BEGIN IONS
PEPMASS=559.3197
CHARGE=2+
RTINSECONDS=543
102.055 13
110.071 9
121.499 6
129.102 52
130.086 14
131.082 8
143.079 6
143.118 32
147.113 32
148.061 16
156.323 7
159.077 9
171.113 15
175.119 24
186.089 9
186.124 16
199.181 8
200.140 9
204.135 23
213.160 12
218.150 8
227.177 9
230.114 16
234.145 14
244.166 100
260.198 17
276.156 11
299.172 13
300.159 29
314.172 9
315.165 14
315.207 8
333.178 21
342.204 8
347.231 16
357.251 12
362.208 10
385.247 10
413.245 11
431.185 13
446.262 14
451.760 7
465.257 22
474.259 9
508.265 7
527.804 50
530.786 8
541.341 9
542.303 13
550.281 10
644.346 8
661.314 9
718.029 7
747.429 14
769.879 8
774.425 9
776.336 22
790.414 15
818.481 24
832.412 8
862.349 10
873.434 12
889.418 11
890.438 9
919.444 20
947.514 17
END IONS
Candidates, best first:
1. GIEASAVKGTGK	0.90
Modified residues: none; Precursor error: +9.8 ppm; Protein: Dihydrolipoyllysine-residue succinyltransferase component of 2-oxoglutarate dehydrogenase complex (Celly_1821, F0RC10); Residues: 131-142; Taxon: Cellulophaga lytica; Observed mass: 1116.625 Da; Residues whose order the peaks leave open: G1-I2, S5-K8, G9-T10
Annotation: 102.055 (immonium E), 129.102 (y1-H2O+), 130.086 (y1-NH3+), 143.118 (a2+), 147.113 (y1+), 171.113 (b2+), 186.124 (y2-H2O+), 204.135 (y2+), 230.114 (int ASA), 300.159 (b3+), 314.172 (int IEA), 362.208 (y4+), 465.257 (y10-H2O++), 474.259 (y10++), 747.429 (y8+), 818.481 (y9+), 947.514 (y10+)

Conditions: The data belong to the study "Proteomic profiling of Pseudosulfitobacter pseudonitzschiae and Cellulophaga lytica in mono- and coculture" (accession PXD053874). Species in the dataset: Cellulophaga lytica and Pseudosulfitobacter pseudonitzschiae. The sample: material: cells from agar colonies; medium: RMAR agar (1.2% agar). Enzyme used for proteolysis: trypsin. The instrument was Orbitrap Exploris 480, and the fragmentation method was HCD.